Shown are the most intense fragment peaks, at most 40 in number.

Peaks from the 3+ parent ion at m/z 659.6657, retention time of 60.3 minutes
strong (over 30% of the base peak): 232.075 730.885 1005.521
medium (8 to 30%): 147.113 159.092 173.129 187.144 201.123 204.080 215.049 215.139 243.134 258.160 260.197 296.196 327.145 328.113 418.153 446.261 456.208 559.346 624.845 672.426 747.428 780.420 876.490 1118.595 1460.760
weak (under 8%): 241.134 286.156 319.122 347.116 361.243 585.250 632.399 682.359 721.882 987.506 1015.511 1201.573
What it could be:
1. AC(cam)WVPDDKEGFLLGEIK (very strong, 99%)
PTMs: carbamidomethylation on C2 | Calculated monoisotopic mass: 1975.9713 Da | Intensity explained: 66% | Backbone bonds with an ion: 10 of 16 | Source protein: Myosin heavy chain, muscle (PSYICH_LOCUS1747, A0A9P0CBR1) | Location: 38-54 | Species: Psylliodes chrysocephalus | Observed mass: 1975.975 Da
Ion assignments:
730.885: y13(2+)
232.075: b2
258.160: WV-CO internal
418.153: b3
159.092: imm(W)
260.197: y2
780.420: y14(2+)
204.080: a2
446.261: y4
147.113: y1
624.845: y11(2+)
1460.760: y13
215.139: EI-CO internal
559.346: y5
456.208: PDDK internal
243.134: EI internal
328.113: PDD internal
672.426: y6
347.116: C(cam)W internal
721.882: y13-H2O(2+)
286.156: WV internal
585.250: PDDKE internal
319.122: C(cam)W-CO internal
682.359: y12(2+)
Likely co-fragmented peptide: VTIEEDGTITIK, charge 2, m/z 659.86; its peaks: b2 201.123, y3 361.243, y6 632.399, y7 747.428, y10 1118.595

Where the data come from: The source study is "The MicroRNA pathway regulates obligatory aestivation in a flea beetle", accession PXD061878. Organism: Psylliodes chrysocephalus. The proteins underwent trypsin digestion. Mass spectrometer Q Exactive, fragmentation HCD.